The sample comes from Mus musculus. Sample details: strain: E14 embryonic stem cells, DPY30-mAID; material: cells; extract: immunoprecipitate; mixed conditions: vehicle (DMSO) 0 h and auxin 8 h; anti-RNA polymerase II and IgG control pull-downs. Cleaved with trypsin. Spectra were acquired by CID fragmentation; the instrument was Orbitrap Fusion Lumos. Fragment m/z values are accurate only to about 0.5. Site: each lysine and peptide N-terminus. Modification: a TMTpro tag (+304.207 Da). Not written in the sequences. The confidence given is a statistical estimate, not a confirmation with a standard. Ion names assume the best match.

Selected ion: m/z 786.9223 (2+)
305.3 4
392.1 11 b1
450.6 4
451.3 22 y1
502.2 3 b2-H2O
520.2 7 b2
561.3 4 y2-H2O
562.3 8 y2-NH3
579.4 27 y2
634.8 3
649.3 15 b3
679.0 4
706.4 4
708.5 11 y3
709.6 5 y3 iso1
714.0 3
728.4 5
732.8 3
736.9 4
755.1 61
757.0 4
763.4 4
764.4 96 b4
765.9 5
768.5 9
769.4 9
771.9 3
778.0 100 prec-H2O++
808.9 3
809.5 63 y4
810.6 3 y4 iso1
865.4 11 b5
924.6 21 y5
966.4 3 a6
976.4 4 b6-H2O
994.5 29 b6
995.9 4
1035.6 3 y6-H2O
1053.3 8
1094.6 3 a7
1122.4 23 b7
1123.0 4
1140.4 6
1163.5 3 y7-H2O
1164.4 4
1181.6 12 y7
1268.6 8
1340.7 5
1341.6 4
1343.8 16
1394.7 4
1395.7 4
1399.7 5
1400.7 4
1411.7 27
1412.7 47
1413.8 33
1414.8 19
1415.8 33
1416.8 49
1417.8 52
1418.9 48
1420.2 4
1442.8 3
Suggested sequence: SQEDTEQK [99%]
PTMs: only the fixed ones
Mass error: +0.8 ppm
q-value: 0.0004
Protein: DNA replication licensing factor MCM3 (Mcm3, P25206)
Position in protein: 681-688
Neutral mass: 1571.830 Da
Stretches of unproven order: none